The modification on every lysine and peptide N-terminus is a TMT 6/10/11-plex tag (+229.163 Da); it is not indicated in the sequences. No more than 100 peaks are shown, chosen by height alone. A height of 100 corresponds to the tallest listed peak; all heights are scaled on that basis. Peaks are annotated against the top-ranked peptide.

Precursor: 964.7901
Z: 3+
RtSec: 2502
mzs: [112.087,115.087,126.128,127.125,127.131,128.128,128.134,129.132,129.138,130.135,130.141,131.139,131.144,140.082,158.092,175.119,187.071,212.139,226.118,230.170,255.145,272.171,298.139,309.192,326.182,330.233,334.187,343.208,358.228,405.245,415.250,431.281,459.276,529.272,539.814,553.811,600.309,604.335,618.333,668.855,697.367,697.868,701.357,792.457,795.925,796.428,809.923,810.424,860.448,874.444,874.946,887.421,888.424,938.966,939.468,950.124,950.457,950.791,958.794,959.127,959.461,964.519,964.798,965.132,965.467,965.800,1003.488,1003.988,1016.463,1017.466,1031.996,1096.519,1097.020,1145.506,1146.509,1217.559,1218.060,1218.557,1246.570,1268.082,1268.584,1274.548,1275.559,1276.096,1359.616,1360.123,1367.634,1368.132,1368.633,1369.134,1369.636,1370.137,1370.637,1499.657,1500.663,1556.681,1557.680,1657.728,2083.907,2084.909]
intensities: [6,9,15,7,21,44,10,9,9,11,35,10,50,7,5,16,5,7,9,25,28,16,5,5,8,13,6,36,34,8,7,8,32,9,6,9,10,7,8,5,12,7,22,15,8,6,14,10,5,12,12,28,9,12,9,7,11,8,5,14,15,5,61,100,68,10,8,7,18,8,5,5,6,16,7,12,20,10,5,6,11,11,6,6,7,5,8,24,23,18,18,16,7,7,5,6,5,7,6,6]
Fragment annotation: 175.119 y1+ +R, 272.171 y2+ +P, 343.208 y3+ +A, 529.272 y5+ +GE, 600.309 y6+ +A, 701.357 y7+ +T, 887.421 y9+ +GE, 1016.463 y10+ +E, 1145.506 y11+ +E, 1274.548 y12+ +E, 1499.657 y14+ +PQ, 1556.681 y15+ +G, 1657.728 y16+ +T, 2083.907 y20+, 1217.559 y23++ +PPR, 1268.082 y24++ +T, 358.228 b1+ +Q, 459.276 b2+ +T, 405.245 b5++ +PPR, 553.811 b8++ +PAE, 618.333 b9++ +E, 668.855 b10++ +T, 697.367 b11++ +G, 809.923 b13++ +PQ, 874.444 b14++ +E, 938.966 b15++ +E, 1003.488 b16++ +E, 1031.996 b17++ +G, 1096.519 b18++ +E, 158.092 y1-NH3+, 255.145 y2-NH3+, 326.182 y3-NH3+, 792.457 b5-NH3+, 330.233 a1+, 431.281 a2+, 958.794 parent-H2O+++, 959.127 parent-NH3+++, 964.798 parent+++, 187.071 internal EG, 226.118 internal PQ, 298.139 internal PAE, 112.087 imm R-NH3, 230.170 intact tag, 126.128 tag reporter, 127.125 tag reporter, 127.131 tag reporter, 128.128 tag reporter, 128.134 tag reporter, 129.132 tag reporter, 129.138 tag reporter, 130.135 tag reporter, 130.141 tag reporter, 131.139 tag reporter, 131.144 tag reporter, 697.868 b11++ isotope, 810.424 b13++ isotope, 874.946 b14++ isotope, 888.424 y9+ isotope, 939.468 b15++ isotope, 959.461 parent-NH3+++ isotope, 965.132 parent+++ isotope, 965.467 parent+++ 2nd isotope, 965.800 parent+++ 3rd isotope, 1003.988 b16++ isotope, 1017.466 y10+ isotope, 1097.020 b18++ isotope, 1146.509 y11+ isotope, 1218.060 y23++ isotope, 1218.557 y23++ 2nd isotope, 1268.584 y24++ isotope, 1275.559 y12+ isotope, 1500.663 y14+ isotope, 1557.680 y15+ isotope, 2084.909 y20+ isotope
Matches:
1. QTPPRPAEETGPQEEEGETAGEAPR [99%]
PTMs: only the fixed ones | Chemical formula: C117[13C]4H191N34[15N]O47 | Calculated monoisotopic mass: 2891.3736 Da | Intensity explained: 83% | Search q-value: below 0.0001 | Protein match: Spectrin beta chain (SPTB, A0A3Q2HTV6) | Position in protein: 2080-2104 | Taxon: Equus caballus | Order not fixed by the main ion series: P3-R5, P6-E8, P12-Q13, G21-E22

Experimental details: Organism of origin: Equus caballus. Sample conditions: strain: Thoroughbred; material: gluteus medius muscle; mixed groups: 5 RER-susceptible and 5 control horses in one TMT11 multiplex. The proteins underwent trypsin digestion. The instrument was Q Exactive HF.